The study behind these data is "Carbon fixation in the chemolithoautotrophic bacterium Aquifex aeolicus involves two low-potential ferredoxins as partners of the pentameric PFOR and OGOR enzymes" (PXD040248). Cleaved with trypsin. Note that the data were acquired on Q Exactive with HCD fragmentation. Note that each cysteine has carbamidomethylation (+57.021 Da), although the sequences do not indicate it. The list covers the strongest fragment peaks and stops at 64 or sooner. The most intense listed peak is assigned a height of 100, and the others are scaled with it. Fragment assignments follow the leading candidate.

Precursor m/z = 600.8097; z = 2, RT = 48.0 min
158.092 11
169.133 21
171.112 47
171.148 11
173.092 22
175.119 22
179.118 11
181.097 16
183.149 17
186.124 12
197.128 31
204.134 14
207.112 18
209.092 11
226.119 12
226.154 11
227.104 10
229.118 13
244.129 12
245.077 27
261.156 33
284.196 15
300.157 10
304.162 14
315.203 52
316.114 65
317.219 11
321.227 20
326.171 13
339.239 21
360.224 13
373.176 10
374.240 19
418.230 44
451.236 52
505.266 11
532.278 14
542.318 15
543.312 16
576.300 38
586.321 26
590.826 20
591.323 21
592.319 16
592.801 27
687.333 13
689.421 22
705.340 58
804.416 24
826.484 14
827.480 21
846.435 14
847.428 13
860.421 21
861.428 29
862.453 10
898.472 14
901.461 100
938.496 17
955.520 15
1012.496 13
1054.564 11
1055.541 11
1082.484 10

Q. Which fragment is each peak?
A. 418.23 [y4]; 505.27 [y5 +S]; 576.30 [y6 +A]; 705.34 [y7 +E]; 804.42 [y8 +V]; 901.46 [y9 +P]; 451.24 [y9^2+]; 171.11 [b2 +GI]; 300.16 [b3 +E]; 687.33 [y7-H2O]; 1012.50 [y10-H2O]; 326.17 [int. EPV]

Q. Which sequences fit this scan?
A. GIEPVEASPSSK 0.99

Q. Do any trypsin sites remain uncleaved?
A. Missed cleavages: none.

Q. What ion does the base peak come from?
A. m/z 901.461 represents y9, namely the last 9 residues (PVEASPSSK), charge 1+.

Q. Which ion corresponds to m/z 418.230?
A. The identity of the m/z 418.230 peak is y4: the last 4 residues (PSSK), charge 1+.